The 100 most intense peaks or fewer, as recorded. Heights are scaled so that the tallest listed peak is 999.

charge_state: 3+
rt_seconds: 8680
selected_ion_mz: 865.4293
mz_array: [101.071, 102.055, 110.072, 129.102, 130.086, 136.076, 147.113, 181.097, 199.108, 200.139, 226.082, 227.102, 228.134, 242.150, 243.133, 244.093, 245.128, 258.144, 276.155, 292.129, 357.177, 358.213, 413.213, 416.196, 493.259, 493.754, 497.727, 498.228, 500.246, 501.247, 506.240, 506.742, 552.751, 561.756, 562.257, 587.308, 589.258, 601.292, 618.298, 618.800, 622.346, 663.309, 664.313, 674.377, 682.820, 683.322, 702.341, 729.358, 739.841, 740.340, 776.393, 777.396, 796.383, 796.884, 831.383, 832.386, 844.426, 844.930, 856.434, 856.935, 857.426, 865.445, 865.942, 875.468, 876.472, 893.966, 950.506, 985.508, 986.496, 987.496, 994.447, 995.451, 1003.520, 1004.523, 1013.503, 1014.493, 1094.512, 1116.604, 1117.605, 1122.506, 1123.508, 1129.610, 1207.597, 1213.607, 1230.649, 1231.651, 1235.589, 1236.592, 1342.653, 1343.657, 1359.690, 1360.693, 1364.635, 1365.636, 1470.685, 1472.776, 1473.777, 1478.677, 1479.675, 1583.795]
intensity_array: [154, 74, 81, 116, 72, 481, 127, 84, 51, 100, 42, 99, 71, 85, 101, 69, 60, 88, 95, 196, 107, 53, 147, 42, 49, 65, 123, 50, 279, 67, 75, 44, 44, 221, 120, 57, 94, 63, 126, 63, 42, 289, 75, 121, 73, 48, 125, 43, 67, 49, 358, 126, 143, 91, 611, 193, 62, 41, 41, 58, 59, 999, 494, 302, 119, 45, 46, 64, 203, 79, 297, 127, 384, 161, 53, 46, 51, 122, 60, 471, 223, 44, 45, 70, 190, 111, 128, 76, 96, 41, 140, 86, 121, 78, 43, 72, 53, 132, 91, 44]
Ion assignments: 101.071: Imm-Q | 102.055: Imm-E | 110.072: Imm-H | 129.102: y1-H2O | 130.086: y1-NH3 | 136.076: Imm-Y | 147.113: y1 | 200.139: int. NI-CO | 226.082: int. EN-H2O | 228.134: int. NI | 242.150: int. QL | 243.133: int. LE | 244.093: int. EN | 258.144: y2-H2O | 276.155: y2 | 292.129: int. YQ | 357.177: int. LEN | 413.213: y3 | 416.196: b7²⁺ | 493.259: y8-H2O²⁺ | 493.754: y8-NH3²⁺ | 497.727: b8²⁺ | 498.228: b8²⁺ iso1 | 500.246: y4 | 501.247: int. LYSH | 552.751: b9-H2O²⁺ | 561.756: b9²⁺ | 562.257: b9²⁺ iso1 | 589.258: b5 | 618.298: b10²⁺ | 618.800: b10²⁺ iso1 | 663.309: y5 | 664.313: y5 iso1 | 682.820: b11²⁺ | 683.322: b11²⁺ iso1 | 702.341: b6 | 739.841: b12²⁺ | 740.340: b12²⁺ iso1 | 776.393: y6 | 777.396: y6 iso1 | 796.383: b13²⁺ | 796.884: b13²⁺ iso1 | 831.383: b7 | 832.386: b7 iso1 | 875.468: y7 | 876.472: y7 iso1 | 985.508: y8-H2O | 986.496: y8-NH3 | 987.496: y8-NH3 iso1 | 994.447: b8 | 995.451: b8 iso1 | 1003.520: y8 | 1004.523: y8 iso1 | 1094.512: a9 | 1116.604: y9 | 1117.605: y9 iso1 | 1122.506: b9 | 1123.508: b9 iso1 | 1207.597: a10 | 1230.649: y10 | 1231.651: y10 iso1 | 1235.589: b10 | 1236.592: b10 iso1 | 1342.653: y11-NH3 | 1343.657: y11-NH3 iso1 | 1359.690: y11 | 1360.693: y11 iso1 | 1364.635: b11 | 1365.636: b11 iso1 | 1472.776: y12 | 1473.777: y12 iso1 | 1478.677: b12 | 1479.675: b12 iso1 | 1583.795: y13-NH3
Peptide matches:
  TERSDLEYQLENIQVLYSHEK (99%)
Mods: none; Precursor error: +0.0 ppm; Bond coverage: 16 of 20; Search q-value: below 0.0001; Protein: Citron Rho-interacting kinase (CIT, O14578); Protein positions: 1189-1209; Precursor neutral mass: 2593.266 Da

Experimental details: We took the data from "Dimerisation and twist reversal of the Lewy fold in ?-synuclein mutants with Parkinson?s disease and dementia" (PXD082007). The analysed material came from Homo sapiens. Recorded for this sample: material: brain; extract: sarkosyl-insoluble fraction; clinical group: Parkinson's disease; method: label-free LC-MS/MS, Q Exactive Plus. Proteins were cut into peptides with trypsin. MS2 fragmentation method: HCD.